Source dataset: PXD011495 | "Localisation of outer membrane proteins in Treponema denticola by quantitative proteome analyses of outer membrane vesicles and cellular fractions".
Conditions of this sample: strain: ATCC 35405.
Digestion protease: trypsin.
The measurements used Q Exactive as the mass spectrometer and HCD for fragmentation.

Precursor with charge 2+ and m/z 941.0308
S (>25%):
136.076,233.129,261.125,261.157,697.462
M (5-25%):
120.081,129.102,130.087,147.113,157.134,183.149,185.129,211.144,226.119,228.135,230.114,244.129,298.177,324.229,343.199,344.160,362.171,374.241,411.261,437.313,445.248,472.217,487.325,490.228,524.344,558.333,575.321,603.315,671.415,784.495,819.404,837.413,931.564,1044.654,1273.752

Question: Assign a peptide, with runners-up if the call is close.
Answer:
1. ALYPYTQLFSPILINK [0.99]

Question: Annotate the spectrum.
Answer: 120.081 -> immonium F | 129.102 -> y1-H2O | 130.087 -> y1-NH3 | 136.076 -> immonium Y | 147.113 -> y1 | 157.134 -> a2 | 183.149 -> internal PI-CO | 185.129 -> b2 | 211.144 -> internal PI | 228.135 -> internal IN | 230.114 -> internal TQ | 233.129 -> internal YP-CO | 244.129 -> y2-NH3 | 261.125 -> internal YP | 261.157 -> y2 | 298.177 -> internal SPI | 324.229 -> internal PIL | 343.199 -> internal TQL | 344.160 -> internal PYT-H2O | 362.171 -> internal PYT | 374.241 -> y3 | 411.261 -> internal SPIL | 437.313 -> internal PILI | 445.248 -> b4 | 487.325 -> y4 | 490.228 -> internal PYTQ | 603.315 -> internal PYTQL | 697.462 -> y6 | 784.495 -> y7 | 819.404 -> b7-H2O | 837.413 -> b7 | 931.564 -> y8 | 1044.654 -> y9 | 1273.752 -> y11

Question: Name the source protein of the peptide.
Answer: Enoate reductase, putative (TDE_2205, Q73KL3), residues 4 to 19.

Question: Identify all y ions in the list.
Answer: y1, y2, y3, y4, y6, y7, y8, y9 and y11.

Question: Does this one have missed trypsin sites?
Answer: None were missed.